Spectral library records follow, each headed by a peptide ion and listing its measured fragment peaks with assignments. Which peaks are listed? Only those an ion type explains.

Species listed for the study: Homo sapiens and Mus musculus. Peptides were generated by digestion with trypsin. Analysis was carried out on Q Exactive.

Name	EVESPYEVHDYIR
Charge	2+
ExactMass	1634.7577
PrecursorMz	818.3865
MZ	Abundance	annotation
175.119	28	y1
199.071	11	internal-ES-18
201.123	67	a2
211.108	27	b2-18
217.082	16	internal-ES
229.118	34	b2
233.128	12	internal-PY-28
261.123	8	internal-PY
340.150	18	b3-18
358.161	20	b3
390.165	17	internal-PYE
427.183	9	b4-18
451.266	26	y3
547.766	10	y8^2
566.294	21	y4
596.293	65	y9^2
639.809	37	y10^2
695.327	10	y11-18^2
703.352	46	y5
802.420	34	y6
931.463	28	y7
1094.527	22	y8
1191.579	100	y9
1278.611	31	y10
1407.653	24	y11
Conf.: very high